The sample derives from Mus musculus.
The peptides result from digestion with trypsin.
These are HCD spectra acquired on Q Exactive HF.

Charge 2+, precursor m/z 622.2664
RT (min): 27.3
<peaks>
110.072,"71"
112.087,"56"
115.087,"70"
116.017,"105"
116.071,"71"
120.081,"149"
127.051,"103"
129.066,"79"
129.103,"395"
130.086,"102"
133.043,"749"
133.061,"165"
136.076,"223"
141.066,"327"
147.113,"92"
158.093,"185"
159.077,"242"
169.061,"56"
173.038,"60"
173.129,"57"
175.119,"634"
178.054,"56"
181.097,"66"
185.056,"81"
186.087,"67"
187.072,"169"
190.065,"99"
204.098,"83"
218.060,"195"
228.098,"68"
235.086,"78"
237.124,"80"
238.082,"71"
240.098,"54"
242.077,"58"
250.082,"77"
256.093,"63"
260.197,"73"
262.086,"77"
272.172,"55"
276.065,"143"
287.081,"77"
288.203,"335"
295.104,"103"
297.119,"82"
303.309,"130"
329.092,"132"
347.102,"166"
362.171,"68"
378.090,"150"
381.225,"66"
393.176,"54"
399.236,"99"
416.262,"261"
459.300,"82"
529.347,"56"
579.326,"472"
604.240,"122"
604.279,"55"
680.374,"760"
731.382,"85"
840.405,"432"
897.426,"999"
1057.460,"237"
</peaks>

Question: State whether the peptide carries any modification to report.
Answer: Yes, the peptide bears carbamidomethylation on C3 and carbamidomethylation on C5.

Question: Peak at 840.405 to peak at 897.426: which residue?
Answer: Observed 57.021, residue mass 57.021, matched to glycine (G).

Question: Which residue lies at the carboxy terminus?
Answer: It is arginine (R).

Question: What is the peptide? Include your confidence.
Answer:
- ADC[+57.0215]GC[+57.0215]TYQLR	secure

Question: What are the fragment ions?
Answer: y7 at 897.426; y5 at 680.374; Imm-C(cam) at 133.043; y1 at 175.119; y4 at 579.326; y6 at 840.405; y2 at 288.203; y3 at 416.262; a2 at 159.077; y8 at 1057.460; Imm-Y at 136.076; internal C[+57.0215]G at 218.060; y1-NH3 at 158.093; b2 at 187.072; b3 at 347.102; internal C[+57.0215]GC[+57.0215] at 378.090; internal DC[+57.0215] at 276.065; b3-H2O at 329.092; y3-NH3 at 399.236; internal C[+57.0215]G-CO at 190.065; internal C[+57.0215]T at 262.086; b2-H2O at 169.061; Imm-R-NH3 at 112.087; internal TYQ at 393.176